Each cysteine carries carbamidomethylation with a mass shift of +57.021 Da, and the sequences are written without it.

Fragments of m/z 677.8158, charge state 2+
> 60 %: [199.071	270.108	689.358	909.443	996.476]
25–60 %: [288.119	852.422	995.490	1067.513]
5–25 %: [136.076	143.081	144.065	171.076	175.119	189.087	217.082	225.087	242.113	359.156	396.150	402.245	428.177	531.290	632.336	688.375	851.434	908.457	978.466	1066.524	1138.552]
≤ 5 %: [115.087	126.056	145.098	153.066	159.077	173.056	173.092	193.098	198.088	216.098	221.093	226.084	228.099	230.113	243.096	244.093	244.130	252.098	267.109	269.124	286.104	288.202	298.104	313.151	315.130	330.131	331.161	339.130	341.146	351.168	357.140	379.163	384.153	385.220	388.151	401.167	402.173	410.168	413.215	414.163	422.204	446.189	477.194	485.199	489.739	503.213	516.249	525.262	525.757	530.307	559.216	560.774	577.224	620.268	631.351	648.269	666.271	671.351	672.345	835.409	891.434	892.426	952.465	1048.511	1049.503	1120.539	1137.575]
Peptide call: DTAASGYGTQ[+0.9840]NIR - 0.99
Matched intensity: 79%; Organism: Homo sapiens; Order taken from the database: D1-T2
Assignments: y1 at 175.119, y2 at 288.202, y3 at 402.245, y4 at 531.290, y5 at 632.336, y6 at 689.358, y7 at 852.422, y8 at 909.443, y9 at 996.476, y10 at 1067.513, y11 at 1138.552, b2 at 217.082, b3 at 288.119, b4 at 359.156, b5 at 446.189, b6 at 503.213, b7 at 666.271, y3-NH3 at 385.220, y6-H2O at 671.351, y8-H2O at 891.434, y9-H2O at 978.466, y9-H2O^2 at 489.739, y10-H2O at 1049.503, y11-H2O at 1120.539, y11-H2O^2 at 560.774, b2-H2O at 199.071, b3-H2O at 270.108, b4-H2O at 341.146, b5-H2O at 428.177, b6-H2O at 485.199, b7-H2O at 648.269, a2 at 189.087, a4 at 331.161, AA-CO internal at 115.087, AA internal at 143.081, TA-CO internal at 145.098, AS internal at 159.077, TA internal at 173.092, GY-CO internal at 193.098, ASG-H2O internal at 198.088, ASG internal at 216.098, GY internal at 221.093, AAS internal at 230.113, Q[+0.9840]N internal at 244.093, TAA internal at 244.130, ASGY internal at 379.163, Y immonium at 136.076

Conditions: Species: Homo sapiens. Enzymatic digestion was performed using trypsin. The technique used to fragment the peptides was HCD.